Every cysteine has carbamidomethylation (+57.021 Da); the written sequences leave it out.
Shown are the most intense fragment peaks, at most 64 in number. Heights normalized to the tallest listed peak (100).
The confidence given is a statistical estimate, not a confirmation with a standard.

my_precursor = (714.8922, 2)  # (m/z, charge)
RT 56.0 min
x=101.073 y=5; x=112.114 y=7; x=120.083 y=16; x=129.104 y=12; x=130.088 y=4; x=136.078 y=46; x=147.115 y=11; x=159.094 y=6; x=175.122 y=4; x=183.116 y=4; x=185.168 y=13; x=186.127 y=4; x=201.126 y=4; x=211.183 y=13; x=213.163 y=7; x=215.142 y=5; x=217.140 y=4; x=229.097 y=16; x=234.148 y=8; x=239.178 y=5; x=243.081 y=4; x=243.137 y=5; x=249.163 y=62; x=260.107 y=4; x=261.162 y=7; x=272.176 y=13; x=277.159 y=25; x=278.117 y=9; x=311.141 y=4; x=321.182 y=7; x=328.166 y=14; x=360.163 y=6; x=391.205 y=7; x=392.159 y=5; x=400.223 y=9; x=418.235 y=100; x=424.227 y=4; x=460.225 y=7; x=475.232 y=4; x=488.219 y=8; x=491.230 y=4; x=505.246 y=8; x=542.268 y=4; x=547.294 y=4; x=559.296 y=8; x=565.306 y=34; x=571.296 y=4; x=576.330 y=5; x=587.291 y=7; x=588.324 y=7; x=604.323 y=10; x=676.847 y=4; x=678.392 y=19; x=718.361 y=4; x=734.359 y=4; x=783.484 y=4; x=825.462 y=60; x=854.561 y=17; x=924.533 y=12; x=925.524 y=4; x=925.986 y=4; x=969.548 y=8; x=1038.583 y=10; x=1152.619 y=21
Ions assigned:
- y(1) +K, 147.115
- y(2) +S, 234.148
- y(3) +S, 321.182
- y(4) +P, 418.235
- y(5) +F, 565.306
- y(6) +L, 678.392
- y(7) +F, 825.462
- y(8) +V, 924.533
- y(9) +N, 1038.583
- y(10) +N, 1152.619
- b(2) +LY, 277.159
- b(3) +N, 391.205
- b(4) +N, 505.246
- b(5) +V, 604.323
- y(1)-18, 129.104
- y(1)-17, 130.088
- y(4)-18, 400.223
- y(5)-18, 547.294
- b(4)-17, 488.219
- b(5)-17, 587.291
- b(6)-17, 734.359
- a(2), 249.163
- int(NN), 229.097
- int(FL), 261.162
- int(YN), 278.117
- int(NNV), 328.166
- int(YNN), 392.159
- int(YNNV), 491.230
- imm F, 120.083
- imm Y, 136.078
What it could be:
1. LYNNVFLFPSSK [firm]
Modifications: none; Calculated mass: 1427.7449 Da; Precursor mass error: +17.4 ppm; Explained intensity: 73%; Bonds covered: 10 of 11; From protein: Glycosyltransferase family 4 protein (CNY62_02900, A0A1D2KXV3); Measured neutral mass: 1427.770 Da

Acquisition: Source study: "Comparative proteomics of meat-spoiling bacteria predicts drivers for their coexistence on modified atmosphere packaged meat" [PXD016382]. Recorded for this sample: material: bacterial cells; medium: meat simulation medium; time: exponential growth phase. The proteins were cleaved with trypsin. Which instrument and fragmentation? Q Exactive HF-X and HCD.